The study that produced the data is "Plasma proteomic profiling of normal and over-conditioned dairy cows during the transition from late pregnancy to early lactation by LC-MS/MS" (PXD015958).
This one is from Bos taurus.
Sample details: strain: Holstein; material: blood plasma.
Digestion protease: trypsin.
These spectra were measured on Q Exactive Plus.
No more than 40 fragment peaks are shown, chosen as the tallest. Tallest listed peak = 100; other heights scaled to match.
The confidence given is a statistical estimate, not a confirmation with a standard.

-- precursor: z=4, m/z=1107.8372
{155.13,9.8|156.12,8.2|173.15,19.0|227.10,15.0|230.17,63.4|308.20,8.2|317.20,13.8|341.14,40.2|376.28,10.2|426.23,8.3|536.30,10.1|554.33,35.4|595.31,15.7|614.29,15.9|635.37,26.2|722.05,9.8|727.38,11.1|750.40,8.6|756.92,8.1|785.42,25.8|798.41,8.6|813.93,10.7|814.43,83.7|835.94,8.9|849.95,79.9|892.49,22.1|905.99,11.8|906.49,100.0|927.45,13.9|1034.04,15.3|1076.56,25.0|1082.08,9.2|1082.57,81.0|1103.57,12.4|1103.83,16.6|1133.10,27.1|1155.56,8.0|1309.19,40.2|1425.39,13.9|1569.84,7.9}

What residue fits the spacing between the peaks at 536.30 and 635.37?
The difference is 99.07, which corresponds to valine (V), residue mass 99.07.

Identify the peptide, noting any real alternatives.
(+229.16)-SHC(+57.02)IAEVEK(+229.16)DAIPENLPPLTADFAEDK(+229.16)DVC(+57.02)K(+229.16) (99%)

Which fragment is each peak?
227.10 int. PE, 230.17 cleaved tag, 308.20 int. LPP, 317.20 b1, 341.14 int. PEN, 376.28 y1, 536.30 y2, 554.33 y5^2, 595.31 int. PPLTAD, 614.29 b3, 635.37 y3, 722.05 y15^3, 727.38 b4, 750.40 y4, 756.92 b9^2, 785.42 y9^2, 798.41 b5, 814.43 b10^2, 849.95 b11^2, 906.49 b12^2, 927.45 b6, 1034.04 y14^2, 1076.56 b15^2, 1082.57 y15^2, 1103.57 parent-17^4, 1103.83 parent-17^4 M+1, 1133.10 b16^2, 1155.56 b8, 1309.19 y19^2, 1569.84 y9

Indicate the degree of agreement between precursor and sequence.
With a calculated m/z of 1107.8364, the error comes to +0.7 ppm.

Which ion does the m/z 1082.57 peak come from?
For m/z 1082.57, the assignment is y15^2: the last 15 residues (PPLTADFAEDKDVCK), charge 2+.

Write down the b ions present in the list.
b1, b3, b4, b5, b6, b8, b9, b10, b11, b12, b15 and b16.

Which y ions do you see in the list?
y1, y2, y3, y4, y5, y9, y14, y15 and y19.